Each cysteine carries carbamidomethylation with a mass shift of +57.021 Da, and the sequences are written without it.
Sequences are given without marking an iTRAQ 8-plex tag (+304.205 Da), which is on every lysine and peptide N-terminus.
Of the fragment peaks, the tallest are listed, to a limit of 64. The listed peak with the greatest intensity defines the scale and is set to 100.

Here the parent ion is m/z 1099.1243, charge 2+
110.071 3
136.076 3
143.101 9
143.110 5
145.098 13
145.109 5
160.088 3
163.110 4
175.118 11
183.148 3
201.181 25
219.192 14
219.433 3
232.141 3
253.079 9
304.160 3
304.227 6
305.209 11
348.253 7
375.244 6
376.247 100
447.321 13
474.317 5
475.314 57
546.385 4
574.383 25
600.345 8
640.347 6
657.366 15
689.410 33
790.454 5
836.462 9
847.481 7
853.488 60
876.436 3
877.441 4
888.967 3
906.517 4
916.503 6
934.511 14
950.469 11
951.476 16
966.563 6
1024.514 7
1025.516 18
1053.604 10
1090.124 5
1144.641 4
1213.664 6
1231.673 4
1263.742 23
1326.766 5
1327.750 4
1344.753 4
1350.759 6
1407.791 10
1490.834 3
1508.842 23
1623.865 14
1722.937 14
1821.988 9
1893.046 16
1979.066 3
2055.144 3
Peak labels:
m/z 175.118: y1
m/z 232.141: y2
m/z 305.209: tag ion
m/z 348.253: a1
m/z 376.247: b1
m/z 447.321: a2
m/z 475.314: b2
m/z 546.385: a3
m/z 574.383: b3
m/z 600.345: y6
m/z 640.347: y7-NH3
m/z 657.366: y7
m/z 689.410: b4
m/z 790.454: b5
m/z 836.462: y9-NH3
m/z 847.481: b6
m/z 853.488: y9
m/z 906.517: a7
m/z 916.503: b7-H2O
m/z 934.511: b7
m/z 966.563: y10
m/z 1053.604: y11
m/z 1090.124: p-H2O++
m/z 1144.641: b9
m/z 1213.664: b10-H2O
m/z 1231.673: b10
m/z 1263.742: y13
m/z 1326.766: b11-H2O
m/z 1344.753: b11
m/z 1350.759: y14
m/z 1407.791: y15
m/z 1490.834: y16-H2O
m/z 1508.842: y16
m/z 1623.865: y17
m/z 1722.937: y18
m/z 1821.988: y19
Call: AVVDTGSPISIPVGPGTLGR
Probability: 99%
Mods: only the fixed ones
Chemical formula: C90[13C]7H165N26[15N]O30
Calculated mass: 2196.2421 Da
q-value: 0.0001
Termini: one end was not made by the enzyme
Residues whose order the peaks leave open: P8-I9, P12-V13, P15-L18

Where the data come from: The sample comes from Penaeus vannamei. Recorded for this sample: material: hepatopancreas; treatment: white spot syndrome virus infection; time: 12 h post infection. Digestion was done with trypsin. The data come from Q Exactive HF.